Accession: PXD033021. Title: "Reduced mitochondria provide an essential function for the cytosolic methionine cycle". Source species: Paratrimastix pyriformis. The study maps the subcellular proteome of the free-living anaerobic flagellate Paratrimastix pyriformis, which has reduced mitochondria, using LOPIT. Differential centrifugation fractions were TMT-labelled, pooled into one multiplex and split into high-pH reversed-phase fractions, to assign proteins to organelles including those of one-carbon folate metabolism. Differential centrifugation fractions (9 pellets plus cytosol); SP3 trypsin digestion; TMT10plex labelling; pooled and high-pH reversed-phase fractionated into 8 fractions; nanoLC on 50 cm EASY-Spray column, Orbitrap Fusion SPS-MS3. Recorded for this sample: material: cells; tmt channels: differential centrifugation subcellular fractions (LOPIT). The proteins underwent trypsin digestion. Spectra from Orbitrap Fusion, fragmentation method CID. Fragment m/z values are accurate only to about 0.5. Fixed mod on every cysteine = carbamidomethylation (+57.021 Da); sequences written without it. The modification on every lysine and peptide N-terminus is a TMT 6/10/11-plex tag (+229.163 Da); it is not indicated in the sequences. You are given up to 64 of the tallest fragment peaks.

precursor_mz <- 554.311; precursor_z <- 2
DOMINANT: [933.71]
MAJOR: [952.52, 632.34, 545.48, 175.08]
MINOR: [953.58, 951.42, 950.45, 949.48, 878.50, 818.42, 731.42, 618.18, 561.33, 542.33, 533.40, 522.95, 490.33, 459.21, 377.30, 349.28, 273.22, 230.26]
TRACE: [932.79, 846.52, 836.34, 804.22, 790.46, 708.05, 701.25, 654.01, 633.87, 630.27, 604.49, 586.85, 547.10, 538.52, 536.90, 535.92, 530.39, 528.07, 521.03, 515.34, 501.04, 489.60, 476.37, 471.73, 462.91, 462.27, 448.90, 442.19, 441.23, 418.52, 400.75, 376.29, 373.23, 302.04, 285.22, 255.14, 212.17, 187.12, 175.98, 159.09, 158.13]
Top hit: FLAAWDR 99%
Elemental formula: C50[13C]4H79N12[15N]O12
Calculated monoisotopic mass: 1106.6076 Da
From protein: E3 ubiquitin-protein ligase (PAPYR_3188, A0ABQ8UN07)
Position in protein: 4170-4176
Precursor neutral mass: 1106.607 Da
Annotation: 158.13 y1-17, 175.08 y1, 273.22 y2-17, 349.28 a1, 377.30 b1, 459.21 y3-17, 462.27 a2, 476.37 y3, 490.33 b2, 533.40 a3, 545.48 parent-18^2, 547.10 y4, 561.33 b3, 618.18 y5, 632.34 b4, 731.42 y6, 790.46 a5, 818.42 b5, 933.71 b6